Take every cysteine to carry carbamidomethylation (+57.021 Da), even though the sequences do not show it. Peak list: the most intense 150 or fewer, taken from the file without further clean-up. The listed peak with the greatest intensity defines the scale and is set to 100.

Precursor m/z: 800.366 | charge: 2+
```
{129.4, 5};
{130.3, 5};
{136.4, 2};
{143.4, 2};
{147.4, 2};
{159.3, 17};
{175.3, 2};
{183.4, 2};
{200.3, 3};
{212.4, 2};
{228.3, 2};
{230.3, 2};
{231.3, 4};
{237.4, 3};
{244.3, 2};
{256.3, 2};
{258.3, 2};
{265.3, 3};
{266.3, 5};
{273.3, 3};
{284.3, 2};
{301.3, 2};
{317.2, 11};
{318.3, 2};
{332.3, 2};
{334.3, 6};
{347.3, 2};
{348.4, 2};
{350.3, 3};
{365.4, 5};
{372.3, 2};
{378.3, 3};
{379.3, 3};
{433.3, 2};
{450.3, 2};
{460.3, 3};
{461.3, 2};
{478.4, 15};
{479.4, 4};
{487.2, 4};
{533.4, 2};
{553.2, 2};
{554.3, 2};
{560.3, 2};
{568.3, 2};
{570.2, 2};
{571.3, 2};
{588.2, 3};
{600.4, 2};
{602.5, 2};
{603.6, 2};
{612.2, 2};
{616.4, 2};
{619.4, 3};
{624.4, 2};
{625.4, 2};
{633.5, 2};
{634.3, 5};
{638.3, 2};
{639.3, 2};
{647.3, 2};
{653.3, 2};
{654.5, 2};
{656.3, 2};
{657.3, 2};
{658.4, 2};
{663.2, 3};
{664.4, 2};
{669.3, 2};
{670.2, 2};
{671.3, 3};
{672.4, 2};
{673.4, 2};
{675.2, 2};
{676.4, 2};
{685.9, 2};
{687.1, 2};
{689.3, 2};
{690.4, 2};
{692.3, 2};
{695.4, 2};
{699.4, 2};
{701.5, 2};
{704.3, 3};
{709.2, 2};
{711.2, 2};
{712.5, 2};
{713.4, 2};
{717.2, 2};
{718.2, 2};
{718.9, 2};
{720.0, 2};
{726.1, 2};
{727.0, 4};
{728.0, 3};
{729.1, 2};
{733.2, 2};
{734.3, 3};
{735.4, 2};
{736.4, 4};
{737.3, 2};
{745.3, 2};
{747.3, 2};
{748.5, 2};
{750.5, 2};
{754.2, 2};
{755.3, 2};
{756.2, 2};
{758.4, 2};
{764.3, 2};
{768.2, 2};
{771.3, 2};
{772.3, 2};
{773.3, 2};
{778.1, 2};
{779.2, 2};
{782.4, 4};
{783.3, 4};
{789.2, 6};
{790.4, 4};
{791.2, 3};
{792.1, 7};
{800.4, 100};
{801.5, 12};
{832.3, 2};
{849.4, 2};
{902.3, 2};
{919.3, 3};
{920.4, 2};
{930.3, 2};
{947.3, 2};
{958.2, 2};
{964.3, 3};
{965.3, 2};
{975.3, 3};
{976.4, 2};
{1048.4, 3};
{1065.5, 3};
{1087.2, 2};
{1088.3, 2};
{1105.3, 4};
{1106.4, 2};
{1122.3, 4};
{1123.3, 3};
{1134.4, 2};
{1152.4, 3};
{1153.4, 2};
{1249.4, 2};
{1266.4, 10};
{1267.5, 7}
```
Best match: KHVLPNCDTSNWE
Conf.: firm
Modifications: only the fixed ones
Molecular formula: C68H102N20O23S
Monoisotopic mass: 1598.7147 Da
Explained intensity: 15%
Bonds covered: 5 of 12
Protein match: Uncharacterized protein (A0A913XSL4)
Organism: Exaiptasia diaphana
Peak annotations:
- immonium W, 159.3
- b4, 478.4
- b11, 1266.4
- b11 M+1, 1267.5
- y2, 334.3
- b3, 365.4
- b2, 266.3
- b4 M+1, 479.4
- b9, 1065.5
- b4-H2O, 460.3
- b3-H2O, 347.3

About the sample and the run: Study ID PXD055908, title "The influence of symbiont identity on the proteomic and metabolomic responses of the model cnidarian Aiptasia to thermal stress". The sample was obtained from Exaiptasia diaphana. Sample conditions: material: host tissue fraction (symbionts removed). Enzyme: trypsin. The spectra come from Orbitrap Fusion Lumos, and fragmentation was by HCD. Fragments were measured at unit resolution, so match them within 0.5 m/z.